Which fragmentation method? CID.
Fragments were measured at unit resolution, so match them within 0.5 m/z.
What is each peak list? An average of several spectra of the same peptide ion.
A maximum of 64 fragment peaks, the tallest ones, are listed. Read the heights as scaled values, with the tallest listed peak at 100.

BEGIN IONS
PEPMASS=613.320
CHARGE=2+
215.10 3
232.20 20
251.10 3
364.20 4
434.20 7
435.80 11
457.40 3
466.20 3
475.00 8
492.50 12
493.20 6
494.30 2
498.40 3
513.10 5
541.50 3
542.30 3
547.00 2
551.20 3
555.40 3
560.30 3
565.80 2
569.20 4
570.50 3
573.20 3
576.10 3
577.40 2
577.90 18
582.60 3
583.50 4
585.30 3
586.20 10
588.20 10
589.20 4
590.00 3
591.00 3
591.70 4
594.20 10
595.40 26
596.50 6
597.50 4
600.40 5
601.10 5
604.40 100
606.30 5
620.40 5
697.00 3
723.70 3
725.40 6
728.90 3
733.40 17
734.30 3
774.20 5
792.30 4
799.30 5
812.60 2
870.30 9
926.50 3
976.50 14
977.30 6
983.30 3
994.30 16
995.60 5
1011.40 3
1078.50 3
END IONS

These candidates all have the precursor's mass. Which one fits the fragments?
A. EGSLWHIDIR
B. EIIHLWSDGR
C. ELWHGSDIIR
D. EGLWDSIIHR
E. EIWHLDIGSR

The answer is B, EIIHLWSDGR. Totals of matched b and y ions: 1 for A, 12 for B, 3 for C, 2 for D and 4 for E.

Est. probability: 99%
Ions assigned: 232.20 (y(2)), 434.20 (y(4)), 435.80 (y(7)++), 492.50 (y(8)++), 493.20 (b(4)), 494.30 (b(4) M+1), 588.20 (b(5)-H2O), 589.20 (b(5)-H2O M+1), 604.40 (prec-H2O++), 606.30 (b(5)), 620.40 (y(5)), 733.40 (y(6)), 734.30 (y(6) M+1), 792.30 (b(6)), 870.30 (y(7)), 976.50 (b(8)-H2O), 994.30 (b(8)), 1078.50 (y(9)-H2O)